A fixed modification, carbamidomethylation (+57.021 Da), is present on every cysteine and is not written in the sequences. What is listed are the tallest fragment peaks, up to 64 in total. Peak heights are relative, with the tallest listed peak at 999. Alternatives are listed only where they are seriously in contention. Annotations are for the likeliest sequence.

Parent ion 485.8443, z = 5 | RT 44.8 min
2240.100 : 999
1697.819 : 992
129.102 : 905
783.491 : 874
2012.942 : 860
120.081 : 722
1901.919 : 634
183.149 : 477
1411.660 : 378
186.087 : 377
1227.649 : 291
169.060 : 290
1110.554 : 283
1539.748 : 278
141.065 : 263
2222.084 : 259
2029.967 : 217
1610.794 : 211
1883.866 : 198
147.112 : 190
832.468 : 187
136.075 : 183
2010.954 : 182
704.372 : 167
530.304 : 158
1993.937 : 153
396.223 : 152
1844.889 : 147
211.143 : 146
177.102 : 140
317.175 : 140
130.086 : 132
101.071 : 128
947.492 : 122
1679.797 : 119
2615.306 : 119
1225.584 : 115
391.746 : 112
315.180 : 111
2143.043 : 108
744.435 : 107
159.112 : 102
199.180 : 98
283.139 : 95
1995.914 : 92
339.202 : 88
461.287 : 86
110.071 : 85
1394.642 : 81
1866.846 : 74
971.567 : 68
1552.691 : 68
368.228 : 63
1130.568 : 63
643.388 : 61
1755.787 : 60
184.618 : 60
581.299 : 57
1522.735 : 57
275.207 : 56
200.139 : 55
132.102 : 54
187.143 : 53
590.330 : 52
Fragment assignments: 147.112 y1 +K, 275.207 y2 +K, 461.287 y3 +W, 590.330 y4 +E, 704.372 y5 +N, 832.468 y6 +K, 947.492 y7 +D, 1110.554 y8 +Y, 1225.584 y9 +D, 1411.660 y10 +W, 1539.748 y11 +K, 1610.794 y12 +A, 1697.819 y13 +S, 1844.889 y14 +F, 1901.919 y15 +G, 2029.967 y16 +Q, 2143.043 y17 +I, 2240.100 y18 +P, 186.087 b2 +AN, 283.139 b3 +P, 396.223 b4 +I, 581.299 b6 +QG, 129.102 y1-H2O, 130.086 y1-NH3, 1394.642 y10-NH3, 1522.735 y11-NH3, 2012.942 y16-NH3, 2222.084 y18-H2O, 169.060 b2-NH3, 368.228 a4, 183.149 internal PI-CO, 200.139 internal AK, 211.143 internal PI, 315.180 internal KW, 339.202 internal PIQ, 101.071 immonium Q, 120.081 immonium F, 136.075 immonium Y
Assignment: ANPIQGFSAKWDYDKNEWKK 0.99
Formula: C112H161N29O32
Monoisotopic mass: 2424.1862 Da
Mass error: -0.5 ppm
Share of listed intensity explained: 73%
Backbone bonds with an ion: 18 of 19
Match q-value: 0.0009
From protein: Cytochrome c oxidase subunit 4 isoform 1, mitochondrial (Cox4i1, P19783)
Position in protein: 150-169
Order not fixed by the main ion series: A1-N2

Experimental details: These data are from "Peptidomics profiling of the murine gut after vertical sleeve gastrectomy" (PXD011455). Taxonomy: Mus musculus. Recorded for this sample: extract: 80% acetonitrile supernatant, HLB solid phase extraction, reduced and alkylated peptides. The analysis was done without digesting the sample with a protease. Analysis was carried out on Q Exactive.